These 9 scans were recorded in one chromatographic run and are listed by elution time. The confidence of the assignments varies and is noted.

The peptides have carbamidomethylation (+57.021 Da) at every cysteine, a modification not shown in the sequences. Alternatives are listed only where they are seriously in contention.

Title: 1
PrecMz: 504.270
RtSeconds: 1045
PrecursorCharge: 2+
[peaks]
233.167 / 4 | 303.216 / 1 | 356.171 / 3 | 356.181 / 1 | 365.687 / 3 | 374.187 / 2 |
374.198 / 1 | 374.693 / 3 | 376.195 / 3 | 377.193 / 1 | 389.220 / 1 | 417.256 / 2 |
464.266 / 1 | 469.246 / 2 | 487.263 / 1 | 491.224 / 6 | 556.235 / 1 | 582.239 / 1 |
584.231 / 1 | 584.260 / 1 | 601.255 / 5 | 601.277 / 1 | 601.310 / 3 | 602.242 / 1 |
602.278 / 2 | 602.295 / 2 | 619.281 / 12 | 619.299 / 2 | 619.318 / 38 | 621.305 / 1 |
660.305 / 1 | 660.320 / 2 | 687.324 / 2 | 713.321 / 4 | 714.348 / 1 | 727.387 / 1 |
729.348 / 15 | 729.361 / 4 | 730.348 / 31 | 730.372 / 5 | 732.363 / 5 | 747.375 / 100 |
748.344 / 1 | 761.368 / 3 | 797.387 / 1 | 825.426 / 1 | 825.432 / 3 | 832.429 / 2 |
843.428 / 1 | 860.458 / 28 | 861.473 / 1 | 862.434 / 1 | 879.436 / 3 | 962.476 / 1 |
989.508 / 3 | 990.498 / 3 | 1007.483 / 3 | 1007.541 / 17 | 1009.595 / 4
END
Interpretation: FLQDSNRK
Est. probability: 90%
Chemical formula: C43H70N14O14 | Explained intensity: 62% | Cleavages seen: 5 of 7 | Precursor neutral mass: 1006.525 Da | Order taken from the database: D4-S5, R7-K8
Interpreted peaks: 747.375 y6, 619.318 y5, 730.348 y6-NH3, 860.458 y7, 233.167 a2, 729.361 y6-H2O, 601.310 y5-H2O, 602.295 y5-NH3, 417.256 y3, 374.187 y6++, 487.263 y4-NH3, 389.220 b3, 303.216 y2, 843.428 y7-NH3

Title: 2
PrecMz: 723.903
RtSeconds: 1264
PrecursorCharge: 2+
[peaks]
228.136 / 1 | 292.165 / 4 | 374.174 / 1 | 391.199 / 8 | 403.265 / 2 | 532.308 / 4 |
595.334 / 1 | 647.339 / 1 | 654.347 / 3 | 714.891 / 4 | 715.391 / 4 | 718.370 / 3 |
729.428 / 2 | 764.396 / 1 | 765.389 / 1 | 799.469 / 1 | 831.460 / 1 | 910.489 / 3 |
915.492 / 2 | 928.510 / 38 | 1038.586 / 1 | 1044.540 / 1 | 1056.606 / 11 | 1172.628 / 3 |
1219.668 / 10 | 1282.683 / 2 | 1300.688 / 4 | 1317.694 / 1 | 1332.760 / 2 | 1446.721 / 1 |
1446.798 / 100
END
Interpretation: IDITTRQSEKQK
Est. probability: 80%
Precursor neutral mass: 1445.791 Da
Interpreted peaks: 1446.798 precursor, 715.391 precursor-NH3++, 714.891 precursor-H2O++, 1300.688 b11, 532.308 y4, 1172.628 b10, 915.492 b8, 1282.683 b11-H2O, 403.265 y3, 1044.540 b9

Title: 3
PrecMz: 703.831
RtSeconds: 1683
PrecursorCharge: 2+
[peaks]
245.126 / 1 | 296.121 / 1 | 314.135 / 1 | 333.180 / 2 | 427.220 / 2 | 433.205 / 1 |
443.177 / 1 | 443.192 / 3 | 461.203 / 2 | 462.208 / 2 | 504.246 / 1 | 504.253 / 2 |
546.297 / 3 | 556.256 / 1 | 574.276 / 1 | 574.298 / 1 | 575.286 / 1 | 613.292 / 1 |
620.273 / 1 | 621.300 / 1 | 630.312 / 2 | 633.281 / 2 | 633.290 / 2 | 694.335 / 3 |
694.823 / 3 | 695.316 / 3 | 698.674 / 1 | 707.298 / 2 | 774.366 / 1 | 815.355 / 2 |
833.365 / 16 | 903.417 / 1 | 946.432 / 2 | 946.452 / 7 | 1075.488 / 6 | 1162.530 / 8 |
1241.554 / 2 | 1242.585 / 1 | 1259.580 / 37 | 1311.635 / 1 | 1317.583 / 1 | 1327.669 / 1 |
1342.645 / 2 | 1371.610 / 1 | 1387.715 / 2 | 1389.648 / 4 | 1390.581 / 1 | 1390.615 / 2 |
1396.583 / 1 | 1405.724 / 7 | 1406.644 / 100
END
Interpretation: none found
Precursor neutral mass: 1405.647 Da

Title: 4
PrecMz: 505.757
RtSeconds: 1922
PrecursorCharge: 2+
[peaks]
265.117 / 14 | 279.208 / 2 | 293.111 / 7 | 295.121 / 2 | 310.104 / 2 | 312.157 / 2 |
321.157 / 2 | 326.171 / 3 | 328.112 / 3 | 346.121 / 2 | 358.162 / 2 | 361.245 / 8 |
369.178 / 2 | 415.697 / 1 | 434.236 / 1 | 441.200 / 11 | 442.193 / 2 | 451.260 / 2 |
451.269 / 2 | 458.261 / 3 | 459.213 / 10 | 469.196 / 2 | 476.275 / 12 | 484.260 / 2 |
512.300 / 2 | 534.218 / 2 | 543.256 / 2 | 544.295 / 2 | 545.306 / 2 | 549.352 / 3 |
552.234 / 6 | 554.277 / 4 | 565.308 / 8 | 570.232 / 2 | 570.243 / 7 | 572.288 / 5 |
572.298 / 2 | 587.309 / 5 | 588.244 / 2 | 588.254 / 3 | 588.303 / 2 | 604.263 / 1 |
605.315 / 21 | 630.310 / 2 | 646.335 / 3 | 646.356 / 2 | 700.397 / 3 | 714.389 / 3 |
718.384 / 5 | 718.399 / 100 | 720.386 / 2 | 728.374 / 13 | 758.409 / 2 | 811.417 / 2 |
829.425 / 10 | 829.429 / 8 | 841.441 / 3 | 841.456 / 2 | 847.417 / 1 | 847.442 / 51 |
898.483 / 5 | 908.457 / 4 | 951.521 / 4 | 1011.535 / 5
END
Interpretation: unassigned
Precursor neutral mass: 1009.499 Da

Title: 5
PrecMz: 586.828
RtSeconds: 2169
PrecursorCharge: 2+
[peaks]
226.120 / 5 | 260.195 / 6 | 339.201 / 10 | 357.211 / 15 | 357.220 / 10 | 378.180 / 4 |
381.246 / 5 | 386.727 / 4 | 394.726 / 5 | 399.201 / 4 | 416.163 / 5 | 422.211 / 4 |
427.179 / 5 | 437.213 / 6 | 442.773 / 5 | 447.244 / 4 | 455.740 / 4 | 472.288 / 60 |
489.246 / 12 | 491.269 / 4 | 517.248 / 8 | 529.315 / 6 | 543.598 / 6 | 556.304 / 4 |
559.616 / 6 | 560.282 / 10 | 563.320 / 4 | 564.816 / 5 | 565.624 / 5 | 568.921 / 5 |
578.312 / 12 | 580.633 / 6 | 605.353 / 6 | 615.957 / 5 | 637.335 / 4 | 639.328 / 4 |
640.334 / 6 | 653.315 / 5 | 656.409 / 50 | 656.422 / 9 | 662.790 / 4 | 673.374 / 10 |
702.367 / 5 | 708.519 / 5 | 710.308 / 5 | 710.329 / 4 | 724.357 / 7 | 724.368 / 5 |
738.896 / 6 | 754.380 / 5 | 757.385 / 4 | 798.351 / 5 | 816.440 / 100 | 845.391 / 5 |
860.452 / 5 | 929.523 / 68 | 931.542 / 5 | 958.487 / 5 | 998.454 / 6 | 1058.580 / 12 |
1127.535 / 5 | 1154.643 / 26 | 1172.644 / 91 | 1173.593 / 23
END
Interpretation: not identified
Precursor neutral mass: 1171.641 Da

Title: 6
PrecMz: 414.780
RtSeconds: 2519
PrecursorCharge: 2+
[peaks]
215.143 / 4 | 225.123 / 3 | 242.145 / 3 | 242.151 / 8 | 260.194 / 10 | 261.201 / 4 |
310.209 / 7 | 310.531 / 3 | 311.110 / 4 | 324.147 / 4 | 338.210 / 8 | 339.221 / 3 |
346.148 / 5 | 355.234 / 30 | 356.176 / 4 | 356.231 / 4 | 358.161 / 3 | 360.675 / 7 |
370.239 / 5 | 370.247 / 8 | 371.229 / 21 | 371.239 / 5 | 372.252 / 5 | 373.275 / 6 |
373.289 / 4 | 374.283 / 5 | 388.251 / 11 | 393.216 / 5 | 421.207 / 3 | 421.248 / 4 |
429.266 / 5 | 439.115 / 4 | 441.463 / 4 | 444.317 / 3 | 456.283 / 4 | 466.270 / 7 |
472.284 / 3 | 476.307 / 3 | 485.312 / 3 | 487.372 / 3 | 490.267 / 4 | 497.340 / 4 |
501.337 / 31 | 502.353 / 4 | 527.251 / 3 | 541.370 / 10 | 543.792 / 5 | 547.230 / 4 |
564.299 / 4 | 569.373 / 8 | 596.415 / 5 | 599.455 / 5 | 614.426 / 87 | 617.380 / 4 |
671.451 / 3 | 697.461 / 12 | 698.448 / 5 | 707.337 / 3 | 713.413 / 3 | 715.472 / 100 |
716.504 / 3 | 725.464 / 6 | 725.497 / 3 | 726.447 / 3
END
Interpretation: ITIIGIAK
Est. probability: 60%
Precursor neutral mass: 827.545 Da
Interpreted peaks: 715.472 y7, 614.426 y6, 501.337 y5, 355.234 int(IGIA), 371.229 y4-NH3, 697.461 y7-H2O, 388.251 y4, 242.151 int(GIA), 370.247 y4-H2O, 310.209 b3-H2O, 698.448 y7-NH3, 215.143 b2

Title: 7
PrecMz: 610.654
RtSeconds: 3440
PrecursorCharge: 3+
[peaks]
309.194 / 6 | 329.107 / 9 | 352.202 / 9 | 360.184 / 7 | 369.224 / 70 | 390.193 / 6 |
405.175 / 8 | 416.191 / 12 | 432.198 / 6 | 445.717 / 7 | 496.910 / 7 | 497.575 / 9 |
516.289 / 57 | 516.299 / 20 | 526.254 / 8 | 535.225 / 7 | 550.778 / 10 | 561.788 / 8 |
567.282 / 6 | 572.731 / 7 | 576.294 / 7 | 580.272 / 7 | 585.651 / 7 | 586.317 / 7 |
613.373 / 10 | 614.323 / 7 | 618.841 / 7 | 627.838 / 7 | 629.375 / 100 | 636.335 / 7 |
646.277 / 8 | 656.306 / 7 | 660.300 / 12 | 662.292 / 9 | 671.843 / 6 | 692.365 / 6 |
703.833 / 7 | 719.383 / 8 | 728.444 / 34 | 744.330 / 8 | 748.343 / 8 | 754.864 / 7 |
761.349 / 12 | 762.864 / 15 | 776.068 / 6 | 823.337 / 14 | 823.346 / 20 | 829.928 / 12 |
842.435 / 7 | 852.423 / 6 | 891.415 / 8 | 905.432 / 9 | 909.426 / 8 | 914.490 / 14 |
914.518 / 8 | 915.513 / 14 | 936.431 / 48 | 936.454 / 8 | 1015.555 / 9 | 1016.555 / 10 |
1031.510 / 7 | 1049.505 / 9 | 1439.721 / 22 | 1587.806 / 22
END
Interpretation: not identified
Precursor neutral mass: 1828.940 Da

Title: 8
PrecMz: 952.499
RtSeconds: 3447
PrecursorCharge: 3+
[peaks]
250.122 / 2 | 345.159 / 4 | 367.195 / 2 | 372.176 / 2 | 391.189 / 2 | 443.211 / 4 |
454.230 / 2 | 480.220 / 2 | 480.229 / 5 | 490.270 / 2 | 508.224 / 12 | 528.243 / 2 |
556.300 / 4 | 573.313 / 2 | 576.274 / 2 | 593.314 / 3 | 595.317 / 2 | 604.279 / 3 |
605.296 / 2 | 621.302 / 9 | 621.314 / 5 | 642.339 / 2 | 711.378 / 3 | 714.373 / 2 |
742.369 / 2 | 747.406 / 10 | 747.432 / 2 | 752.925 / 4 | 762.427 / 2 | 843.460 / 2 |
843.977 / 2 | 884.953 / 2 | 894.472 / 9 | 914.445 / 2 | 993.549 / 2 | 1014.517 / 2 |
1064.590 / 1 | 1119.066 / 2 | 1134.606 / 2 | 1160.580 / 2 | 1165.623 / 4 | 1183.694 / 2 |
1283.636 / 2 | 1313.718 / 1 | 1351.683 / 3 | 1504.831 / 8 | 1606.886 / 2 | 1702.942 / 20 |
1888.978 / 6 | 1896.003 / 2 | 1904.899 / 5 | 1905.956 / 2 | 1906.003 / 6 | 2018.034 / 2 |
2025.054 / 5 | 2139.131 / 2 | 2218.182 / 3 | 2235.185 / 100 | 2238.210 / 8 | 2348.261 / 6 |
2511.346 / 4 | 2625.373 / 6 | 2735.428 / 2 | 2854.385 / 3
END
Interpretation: no peptide assigned
Precursor neutral mass: 2854.475 Da

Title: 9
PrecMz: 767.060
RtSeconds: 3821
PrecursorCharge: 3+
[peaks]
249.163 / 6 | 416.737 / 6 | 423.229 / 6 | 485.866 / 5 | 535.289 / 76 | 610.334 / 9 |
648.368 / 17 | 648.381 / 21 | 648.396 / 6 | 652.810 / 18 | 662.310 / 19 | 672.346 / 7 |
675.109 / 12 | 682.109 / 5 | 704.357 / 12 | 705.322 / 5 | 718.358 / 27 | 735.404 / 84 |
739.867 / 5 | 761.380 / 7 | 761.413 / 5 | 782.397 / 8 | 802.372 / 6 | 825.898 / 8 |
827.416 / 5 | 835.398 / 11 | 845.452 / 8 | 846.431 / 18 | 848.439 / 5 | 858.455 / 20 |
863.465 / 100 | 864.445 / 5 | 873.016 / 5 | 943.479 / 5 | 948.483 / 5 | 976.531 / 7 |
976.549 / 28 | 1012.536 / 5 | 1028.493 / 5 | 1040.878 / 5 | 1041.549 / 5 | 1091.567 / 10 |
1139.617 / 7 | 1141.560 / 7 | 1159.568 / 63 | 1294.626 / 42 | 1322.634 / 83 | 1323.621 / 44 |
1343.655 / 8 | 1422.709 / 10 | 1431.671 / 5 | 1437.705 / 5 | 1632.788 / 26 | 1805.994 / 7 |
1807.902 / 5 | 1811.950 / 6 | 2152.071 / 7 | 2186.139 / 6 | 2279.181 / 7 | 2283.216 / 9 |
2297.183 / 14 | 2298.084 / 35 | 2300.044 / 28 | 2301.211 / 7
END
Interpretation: unassigned
Precursor neutral mass: 2298.158 Da
Some peaks fit a peptide that may have been co-isolated: TDASIKEIWDYIQSLPQYK, charge 3, m/z 766.72; its peaks: 535.289 y4, 648.368 y5, 735.404 y6, 858.455 b8, 863.465 y7, 976.549 y8, 1139.617 y9, 1159.568 b10, 1322.634 b11, 2152.071 b18

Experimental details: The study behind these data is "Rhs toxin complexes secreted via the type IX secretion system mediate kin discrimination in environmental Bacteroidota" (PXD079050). Sample source (organism): Chryseobacterium nematophagum. Conditions of this sample: material: culture supernatant (secreted proteins); time: overnight culture; extract: TCA precipitation. The protein sample was treated with trypsin for digestion. Spectra from timsTOF HT.